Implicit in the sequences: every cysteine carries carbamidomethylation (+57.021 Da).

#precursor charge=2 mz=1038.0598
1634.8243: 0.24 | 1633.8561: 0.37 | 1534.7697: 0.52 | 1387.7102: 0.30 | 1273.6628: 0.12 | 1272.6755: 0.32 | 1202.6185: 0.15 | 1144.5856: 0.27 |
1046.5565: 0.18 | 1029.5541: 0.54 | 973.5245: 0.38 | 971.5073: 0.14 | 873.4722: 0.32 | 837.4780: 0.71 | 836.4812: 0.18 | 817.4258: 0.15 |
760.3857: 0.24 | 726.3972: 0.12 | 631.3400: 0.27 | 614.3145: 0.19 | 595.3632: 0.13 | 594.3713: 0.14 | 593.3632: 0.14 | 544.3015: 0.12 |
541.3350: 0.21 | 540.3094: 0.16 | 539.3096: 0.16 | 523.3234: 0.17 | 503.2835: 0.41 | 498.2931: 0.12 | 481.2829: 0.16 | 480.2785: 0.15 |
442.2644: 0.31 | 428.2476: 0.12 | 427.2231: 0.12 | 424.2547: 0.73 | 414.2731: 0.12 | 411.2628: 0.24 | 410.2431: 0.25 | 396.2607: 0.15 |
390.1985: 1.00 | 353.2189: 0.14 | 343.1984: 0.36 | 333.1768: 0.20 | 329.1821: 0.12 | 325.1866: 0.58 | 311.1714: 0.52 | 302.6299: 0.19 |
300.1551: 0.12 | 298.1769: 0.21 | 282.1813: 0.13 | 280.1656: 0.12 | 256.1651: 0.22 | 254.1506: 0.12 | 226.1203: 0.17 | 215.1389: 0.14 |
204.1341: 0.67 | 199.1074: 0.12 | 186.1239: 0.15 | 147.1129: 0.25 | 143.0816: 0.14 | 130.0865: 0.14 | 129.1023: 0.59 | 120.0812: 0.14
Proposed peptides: {"AALSVVFDKDGVLEQIGEGK": "very strong, 99%"}
PTMs: none
Molecular formula: C92H151N23O31
Theoretical neutral mass: 2074.0946 Da
Precursor mass error: +5.0 ppm
Intensity explained: 62%
Backbone bonds with an ion: 17 of 19
Protein's organism: Brachypodium distachyon
Stretches of unproven order: G11-V12
Marked peaks: {"y1": 147.1129, "y2": 204.1341, "y3": 333.1768, "y4": 390.1985, "y5": 503.2835, "y6": 631.3400, "y7": 760.3857, "y8": 873.4722, "y10": 1029.5541, "y11": 1144.5856, "y12": 1272.6755, "y13": 1387.7102, "y14": 1534.7697, "y15": 1633.8561, "y15++": 817.4258, "b2": 143.0816, "b3": 256.1651, "b4": 343.1984, "b5": 442.2644, "b6": 541.3350, "b10": 1046.5565, "y1-H2O": 129.1023, "y1-NH3": 130.0865, "y2-H2O": 186.1239, "y6-NH3": 614.3145, "b4-H2O": 325.1866, "b5-H2O": 424.2547, "b6-H2O": 523.3234, "a5": 414.2731, "int IGE": 300.1551, "imm F": 120.0812}

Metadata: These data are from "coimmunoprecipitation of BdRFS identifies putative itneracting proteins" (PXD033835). The sample was sourced from Brachypodium distachyon. Conditions of this sample: material: leaf; health: healthy; extract: co-immunoprecipitation eluate, in-gel trypsin digest. Digestion of the proteins employed trypsin. The mass spectrometer used was Q Exactive HF, with HCD as the fragmentation method.